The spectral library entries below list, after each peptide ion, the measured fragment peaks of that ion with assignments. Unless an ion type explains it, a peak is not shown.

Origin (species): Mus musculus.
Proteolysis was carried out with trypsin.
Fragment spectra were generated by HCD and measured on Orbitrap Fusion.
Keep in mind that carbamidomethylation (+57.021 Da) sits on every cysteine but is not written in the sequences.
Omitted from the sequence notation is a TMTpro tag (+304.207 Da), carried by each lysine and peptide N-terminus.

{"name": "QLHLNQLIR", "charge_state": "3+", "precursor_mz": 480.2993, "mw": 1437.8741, "mz": [110.071, 175.119, 288.204, 305.215, 342.212, 356.194, 433.274, 518.365, 519.804, 529.347, 546.359, 643.390, 756.473, 893.535, 1006.615], "intensity": [100, 17, 4, 24, 7, 5, 31, 6, 4, 8, 33, 21, 27, 11, 6], "annotation": ["imm(H)", "y1", "y2", "intact tag", "b3(2+)", "LNQ internal", "b1", "a2", "b6(2+)", "y4", "b2", "y5", "y6", "y7", "y8"]}
Certainty: 0.99